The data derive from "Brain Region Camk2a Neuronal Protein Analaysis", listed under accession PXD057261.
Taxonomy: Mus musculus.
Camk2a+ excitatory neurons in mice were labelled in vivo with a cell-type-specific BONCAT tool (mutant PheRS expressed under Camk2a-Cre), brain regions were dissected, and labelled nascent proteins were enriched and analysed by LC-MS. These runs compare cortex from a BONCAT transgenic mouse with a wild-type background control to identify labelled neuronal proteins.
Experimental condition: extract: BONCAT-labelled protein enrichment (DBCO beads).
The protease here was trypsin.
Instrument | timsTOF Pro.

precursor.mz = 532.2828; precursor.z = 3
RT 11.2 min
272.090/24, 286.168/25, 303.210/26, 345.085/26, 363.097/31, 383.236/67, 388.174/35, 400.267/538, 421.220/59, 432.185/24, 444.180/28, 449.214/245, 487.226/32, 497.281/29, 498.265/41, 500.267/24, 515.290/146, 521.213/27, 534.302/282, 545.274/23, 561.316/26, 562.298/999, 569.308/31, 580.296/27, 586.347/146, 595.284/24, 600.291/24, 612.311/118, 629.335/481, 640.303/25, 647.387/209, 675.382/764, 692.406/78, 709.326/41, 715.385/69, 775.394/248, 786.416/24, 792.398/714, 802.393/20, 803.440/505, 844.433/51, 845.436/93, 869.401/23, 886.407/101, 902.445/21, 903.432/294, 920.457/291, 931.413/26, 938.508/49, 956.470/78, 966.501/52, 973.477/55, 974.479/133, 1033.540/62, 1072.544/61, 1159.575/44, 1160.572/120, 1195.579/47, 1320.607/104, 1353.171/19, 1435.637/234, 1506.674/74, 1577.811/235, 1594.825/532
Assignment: REYLLQYNDPKR, confident
Formula: C71H111N21O21; From protein: NADH dehydrogenase [ubiquinone] 1 beta subcomplex subunit 4 (Ndufb4, Q9CQC7); Position in protein: 45-56; Organism: Mus musculus; Measured neutral mass: 1593.827 Da; Residues the ladder does not order: R1-Y3, K11-R12
Identified fragments: 303.210 y2 +KR | 400.267 y3 +P | 515.290 y4 +D | 629.335 y5 +N | 792.398 y6 +Y | 920.457 y7 +Q | 1033.540 y8 +L | 449.214 b3 +REY | 562.298 b4 +L | 675.382 b5 +L | 803.440 b6 +Q | 966.501 b7 +Y | 1195.579 b9 +ND | 383.236 y3-17 | 497.281 y4-18 | 498.265 y4-17 | 612.311 y5-17 | 902.445 y7-18 | 903.432 y7-17 | 432.185 b3-17 | 545.274 b4-17 | 786.416 b6-17 | 421.220 a3 | 534.302 a4 | 647.387 a5 | 938.508 a7 | 1594.825 prec
Likely also present: SADC[Carbamidomethyl]SVEEEPWKR (3+), giving 586.347 y4 | 715.385 y5 | 844.433 y6 | 973.477 y7 | 1072.544 y8 | 1159.575 y9